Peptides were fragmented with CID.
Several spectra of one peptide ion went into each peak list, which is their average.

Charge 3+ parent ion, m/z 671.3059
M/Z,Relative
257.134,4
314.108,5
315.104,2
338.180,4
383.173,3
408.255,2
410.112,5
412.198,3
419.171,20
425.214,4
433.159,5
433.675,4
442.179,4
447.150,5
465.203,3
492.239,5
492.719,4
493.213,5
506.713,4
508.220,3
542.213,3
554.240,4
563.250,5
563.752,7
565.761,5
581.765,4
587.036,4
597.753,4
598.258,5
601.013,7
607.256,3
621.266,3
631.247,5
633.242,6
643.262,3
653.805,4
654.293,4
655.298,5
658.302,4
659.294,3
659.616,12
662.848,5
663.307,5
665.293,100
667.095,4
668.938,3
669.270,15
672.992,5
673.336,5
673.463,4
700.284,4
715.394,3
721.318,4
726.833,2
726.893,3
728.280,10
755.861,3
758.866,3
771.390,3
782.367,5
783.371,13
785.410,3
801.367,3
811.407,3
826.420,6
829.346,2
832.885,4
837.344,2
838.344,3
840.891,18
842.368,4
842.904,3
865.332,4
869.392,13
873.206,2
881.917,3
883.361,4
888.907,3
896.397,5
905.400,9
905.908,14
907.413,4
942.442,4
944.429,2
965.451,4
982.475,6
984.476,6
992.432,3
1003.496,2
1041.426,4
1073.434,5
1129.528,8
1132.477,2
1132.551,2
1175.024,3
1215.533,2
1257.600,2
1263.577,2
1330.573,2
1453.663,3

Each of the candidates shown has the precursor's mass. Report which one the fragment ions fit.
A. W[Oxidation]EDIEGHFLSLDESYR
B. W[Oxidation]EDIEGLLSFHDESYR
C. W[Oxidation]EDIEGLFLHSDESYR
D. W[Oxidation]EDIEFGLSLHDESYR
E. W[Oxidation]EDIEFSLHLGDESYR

A (W[Oxidation]EDIEGHFLSLDESYR). A count of matched b and y ions gives 15 for A, 9 for B, 9 for C, 9 for D and 9 for E.

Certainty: very high
Interpreted peaks:
314.108,b2-H2O
338.180,y2
383.173,y6-NH3++
425.214,y3
433.159,b7-H2O++
442.179,b7++
447.150,b3
506.713,b8-H2O++
542.213,b4-H2O
554.240,y4
563.250,b9-H2O++
653.805,y11-NH3++
663.307,b11-H2O++
665.293,precursor-H2O+++
669.270,y5
726.833,y12++
728.280,b6-H2O
782.367,y6
783.371,y13++
840.891,y14++
865.332,b7-H2O
869.392,y7
883.361,b7
896.397,y15-H2O++
905.400,y15++
905.908,y15++ isotope
965.451,y8-NH3
982.475,y8
1129.528,y9